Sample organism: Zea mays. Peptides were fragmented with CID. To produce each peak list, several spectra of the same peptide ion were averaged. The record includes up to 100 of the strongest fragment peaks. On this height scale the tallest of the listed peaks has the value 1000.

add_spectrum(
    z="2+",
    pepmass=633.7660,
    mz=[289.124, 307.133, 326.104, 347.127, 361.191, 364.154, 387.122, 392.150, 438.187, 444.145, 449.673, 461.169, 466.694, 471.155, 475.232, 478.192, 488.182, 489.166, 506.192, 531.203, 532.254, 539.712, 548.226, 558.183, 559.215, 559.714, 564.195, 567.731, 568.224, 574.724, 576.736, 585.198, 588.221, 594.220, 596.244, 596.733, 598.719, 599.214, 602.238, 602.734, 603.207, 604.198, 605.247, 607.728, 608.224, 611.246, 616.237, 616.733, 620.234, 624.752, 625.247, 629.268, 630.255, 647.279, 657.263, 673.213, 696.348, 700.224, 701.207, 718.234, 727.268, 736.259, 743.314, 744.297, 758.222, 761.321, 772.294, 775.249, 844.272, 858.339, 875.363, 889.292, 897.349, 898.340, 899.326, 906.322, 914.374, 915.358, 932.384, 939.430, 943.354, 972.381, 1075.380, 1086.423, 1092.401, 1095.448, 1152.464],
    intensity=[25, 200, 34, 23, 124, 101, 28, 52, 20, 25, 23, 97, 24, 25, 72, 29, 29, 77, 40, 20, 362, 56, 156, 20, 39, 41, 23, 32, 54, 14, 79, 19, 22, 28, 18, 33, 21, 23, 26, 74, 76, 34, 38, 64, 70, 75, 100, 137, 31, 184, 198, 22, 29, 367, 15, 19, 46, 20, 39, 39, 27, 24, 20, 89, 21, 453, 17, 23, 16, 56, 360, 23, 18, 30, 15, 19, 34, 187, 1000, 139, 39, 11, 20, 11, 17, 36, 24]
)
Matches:
1) GGGYGNNDGNWR [almost certain]
Modifications: none
Intensity explained: 72%
Bond coverage: 11 of 11
Identified fragments:
| m/z | ion |
|---|---|
| 361.191 | y2 |
| 475.232 | y3 |
| 532.254 | y4 |
| 647.279 | y5 |
| 761.321 | y6 |
| 875.363 | y7 |
| 438.187 | y7^2 |
| 932.384 | y8 |
| 466.694 | y8^2 |
| 1095.448 | y9 |
| 548.226 | y9^2 |
| 1152.464 | y10 |
| 576.736 | y10^2 |
| 605.247 | y11^2 |
| 392.150 | b5 |
| 506.192 | b6 |
| 620.234 | b7 |
| 906.322 | b10 |
| 1092.401 | b11 |
| 629.268 | y5-H2O |
| 630.255 | y5-NH3 |
| 743.314 | y6-H2O |
| 744.297 | y6-NH3 |
| 858.339 | y7-NH3 |
| 914.374 | y8-H2O |
| 915.358 | y8-NH3 |
| 539.712 | y9-NH3^2 |
| 567.731 | y10-H2O^2 |
| 568.224 | y10-NH3^2 |
| 596.244 | y11-H2O^2 |
| 596.733 | y11-NH3^2 |
| 488.182 | b6-H2O |
| 489.166 | b6-NH3 |
| 603.207 | b7-NH3 |
| 718.234 | b8-NH3 |
| 775.249 | b9-NH3 |
| 889.292 | b10-NH3 |
| 1075.380 | b11-NH3 |
| 364.154 | a5 |
| 478.192 | a6 |
| 624.752 | p-H2O^2 |
| 625.247 | p-NH3^2 |